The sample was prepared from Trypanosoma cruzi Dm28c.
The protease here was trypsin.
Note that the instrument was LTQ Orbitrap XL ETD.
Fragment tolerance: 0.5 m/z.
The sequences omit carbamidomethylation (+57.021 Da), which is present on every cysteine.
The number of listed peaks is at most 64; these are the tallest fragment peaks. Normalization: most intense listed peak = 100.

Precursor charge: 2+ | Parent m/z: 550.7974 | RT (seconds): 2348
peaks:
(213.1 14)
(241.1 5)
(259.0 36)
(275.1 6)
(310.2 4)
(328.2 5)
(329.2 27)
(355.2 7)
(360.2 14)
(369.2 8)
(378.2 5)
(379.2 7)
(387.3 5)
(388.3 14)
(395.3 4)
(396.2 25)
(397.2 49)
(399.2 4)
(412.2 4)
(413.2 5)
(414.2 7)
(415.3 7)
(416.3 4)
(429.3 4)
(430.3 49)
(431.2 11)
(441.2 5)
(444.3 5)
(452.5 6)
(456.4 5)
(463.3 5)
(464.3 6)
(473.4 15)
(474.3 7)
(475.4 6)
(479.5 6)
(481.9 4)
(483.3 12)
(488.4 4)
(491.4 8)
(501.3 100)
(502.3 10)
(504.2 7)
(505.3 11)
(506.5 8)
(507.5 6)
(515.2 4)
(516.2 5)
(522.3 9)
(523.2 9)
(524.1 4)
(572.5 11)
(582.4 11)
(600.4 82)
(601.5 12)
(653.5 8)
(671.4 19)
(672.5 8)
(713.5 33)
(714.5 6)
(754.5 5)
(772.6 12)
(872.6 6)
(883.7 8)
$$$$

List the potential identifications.
GCGLLVATPGR (0.99)

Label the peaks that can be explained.
275.1 b(3), 329.2 y(3), 360.2 a(4), 388.3 b(4), 412.2 y(4)-18, 430.3 y(4), 431.2 y(4) 13C, 483.3 b(5)-18 or y(5)-18, 501.3 y(5), 502.3 y(5) 13C, 522.3 y(10)(2+), 582.4 b(6)-18 or y(6)-18, 600.4 y(6), 601.5 y(6) 13C, 671.4 b(7), 672.5 b(7) 13C, 713.5 y(7), 714.5 y(7) 13C, 754.5 b(8)-18, 772.6 b(8), 883.7 y(9)